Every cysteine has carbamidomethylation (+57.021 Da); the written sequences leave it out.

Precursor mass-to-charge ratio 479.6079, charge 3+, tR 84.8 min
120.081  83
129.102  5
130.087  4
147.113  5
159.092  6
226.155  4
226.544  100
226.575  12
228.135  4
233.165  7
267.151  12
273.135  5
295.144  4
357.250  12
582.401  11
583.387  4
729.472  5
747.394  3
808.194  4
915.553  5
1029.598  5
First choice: FFLNWFPKPLK (0.99)
Theoretical neutral mass: 1435.8016 Da
Mass error: +0.2 ppm
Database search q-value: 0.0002
Stretches of unproven order: P7-K8, P9-L10
What each peak is: 147.113 -> y1, 357.250 -> y3, 582.401 -> y5, 729.472 -> y6, 915.553 -> y7, 1029.598 -> y8, 295.144 -> b2, 129.102 -> y1-H2O, 130.087 -> y1-NH3, 267.151 -> a2, 226.155 -> int(PK), 228.135 -> int(LN), 120.081 -> F immonium, 159.092 -> W immonium

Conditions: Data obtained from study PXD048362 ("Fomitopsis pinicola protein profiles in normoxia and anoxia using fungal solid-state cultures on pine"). This sample is of Fomitopsis pinicola origin. Digestion protease: trypsin. The peptides were measured on Orbitrap Exploris 480.